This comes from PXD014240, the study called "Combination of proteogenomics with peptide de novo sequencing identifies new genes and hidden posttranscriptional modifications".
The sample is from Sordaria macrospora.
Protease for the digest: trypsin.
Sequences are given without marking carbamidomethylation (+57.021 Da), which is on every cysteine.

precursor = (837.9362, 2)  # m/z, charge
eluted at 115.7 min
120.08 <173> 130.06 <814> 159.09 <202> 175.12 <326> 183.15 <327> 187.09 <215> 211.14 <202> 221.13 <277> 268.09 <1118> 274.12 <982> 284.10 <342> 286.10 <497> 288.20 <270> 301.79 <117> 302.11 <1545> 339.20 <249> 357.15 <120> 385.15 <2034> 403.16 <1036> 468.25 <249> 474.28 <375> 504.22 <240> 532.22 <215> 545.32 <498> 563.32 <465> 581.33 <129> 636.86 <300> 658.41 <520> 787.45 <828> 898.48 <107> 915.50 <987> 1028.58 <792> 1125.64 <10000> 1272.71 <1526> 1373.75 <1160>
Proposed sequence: DWTFPLQEIAWLR
Posterior probability: 99%
Other possibilities: none in contention
Modifications: none
Molecular formula: C81H115N19O20
Calculated mass: 1673.8566 Da
Explained intensity: 88%
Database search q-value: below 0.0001
From protein: Amidohydrolase-related domain-containing protein (SMACR_03114, A0A8S9A0P8)
Protein positions: 72-84
Taxon: Sordaria macrospora
Peak identities:
120.08,Imm-F
159.09,Imm-W
175.12,y1+
183.15,internal-PL-CO
211.14,internal-PL
274.12,a2+
284.10,b2-H2O+
288.20,y2+
302.11,b2+
339.20,internal-PLQ
385.15,b3-H2O+
403.16,b3+
468.25,internal-PLQE
474.28,y3+
532.22,b4-H2O+
545.32,y4+
563.32,y9++
581.33,internal-PLQEI
636.86,y10++
658.41,y5+
787.45,y6+
898.48,y7-NH3+
915.50,y7+
1028.58,y8+
1125.64,y9+
1272.71,y10+
1373.75,y11+